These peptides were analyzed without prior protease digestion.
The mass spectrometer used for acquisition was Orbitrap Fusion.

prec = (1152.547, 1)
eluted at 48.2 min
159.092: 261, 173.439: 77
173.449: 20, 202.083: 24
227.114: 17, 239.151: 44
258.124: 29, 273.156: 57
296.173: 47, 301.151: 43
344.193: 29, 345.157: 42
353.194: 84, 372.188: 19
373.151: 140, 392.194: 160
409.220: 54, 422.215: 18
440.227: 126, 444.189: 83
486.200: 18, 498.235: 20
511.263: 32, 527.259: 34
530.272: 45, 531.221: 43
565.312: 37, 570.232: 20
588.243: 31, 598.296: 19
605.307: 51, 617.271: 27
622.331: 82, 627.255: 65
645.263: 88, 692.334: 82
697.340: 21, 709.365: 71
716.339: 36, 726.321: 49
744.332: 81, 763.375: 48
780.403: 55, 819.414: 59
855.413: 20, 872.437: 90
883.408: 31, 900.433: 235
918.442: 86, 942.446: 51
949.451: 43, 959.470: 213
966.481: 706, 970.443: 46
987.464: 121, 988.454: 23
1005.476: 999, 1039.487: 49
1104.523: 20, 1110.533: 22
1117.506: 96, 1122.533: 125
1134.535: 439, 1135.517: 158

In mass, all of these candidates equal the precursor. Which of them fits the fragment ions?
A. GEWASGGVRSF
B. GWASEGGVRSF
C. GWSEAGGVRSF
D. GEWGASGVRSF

Answer: A, GEWASGGVRSF. For the b and y ions, the match counts are 14 for A, 9 for B, 9 for C and 10 for D.

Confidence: 0.99
Annotation: 159.092 W immonium; 202.083 SGG internal; 258.124 WA internal; 301.151 SGGV internal; 345.157 a3; 373.151 b3; 409.220 y3; 444.189 b4; 531.221 b5; 565.312 y5; 570.232 b6-H2O; 588.243 b6; 605.307 y6-NH3; 617.271 a7; 622.331 y6; 627.255 b7-H2O; 645.263 b7; 692.334 y7-NH3; 709.365 y7; 716.339 a8; 726.321 b8-H2O; 744.332 b8; 763.375 y8-NH3; 780.403 y8; 872.437 a9; 883.408 b9-NH3; 900.433 b9; 949.451 y9-NH3; 959.470 a10; 966.481 y9; 970.443 b10-NH3; 987.464 b10; 1134.535 parent-H2O; 1135.517 parent-NH3